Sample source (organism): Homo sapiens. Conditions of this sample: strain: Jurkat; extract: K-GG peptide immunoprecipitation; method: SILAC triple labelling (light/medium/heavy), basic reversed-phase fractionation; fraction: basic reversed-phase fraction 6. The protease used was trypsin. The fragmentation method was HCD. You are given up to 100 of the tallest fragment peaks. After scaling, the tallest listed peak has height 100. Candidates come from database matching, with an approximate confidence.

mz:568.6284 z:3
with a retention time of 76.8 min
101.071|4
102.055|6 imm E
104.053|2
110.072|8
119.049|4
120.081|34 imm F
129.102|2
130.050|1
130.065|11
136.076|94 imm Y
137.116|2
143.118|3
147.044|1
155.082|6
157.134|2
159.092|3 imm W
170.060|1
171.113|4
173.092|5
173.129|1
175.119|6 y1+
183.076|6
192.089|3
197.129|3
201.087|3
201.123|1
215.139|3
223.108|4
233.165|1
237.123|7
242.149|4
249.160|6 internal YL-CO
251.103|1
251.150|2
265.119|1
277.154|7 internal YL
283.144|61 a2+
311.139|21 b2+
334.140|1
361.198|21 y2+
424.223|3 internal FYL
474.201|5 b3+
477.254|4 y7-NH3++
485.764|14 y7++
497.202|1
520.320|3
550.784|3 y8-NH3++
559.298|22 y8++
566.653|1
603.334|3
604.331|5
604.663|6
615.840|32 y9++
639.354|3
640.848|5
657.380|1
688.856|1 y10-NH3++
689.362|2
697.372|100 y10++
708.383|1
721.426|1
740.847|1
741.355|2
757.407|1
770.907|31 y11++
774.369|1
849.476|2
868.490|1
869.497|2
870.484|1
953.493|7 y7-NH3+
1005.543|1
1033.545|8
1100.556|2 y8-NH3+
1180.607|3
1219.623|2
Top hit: YFYLFPNRLEWR - 99%
Modifications: none
Chemical formula: C85H114N20O18
Theoretical neutral mass: 1702.8620 Da
Intensity explained: 75%
Bonds covered: 7 of 11
Observed mass: 1702.863 Da
Residues the ladder does not order: P6-E10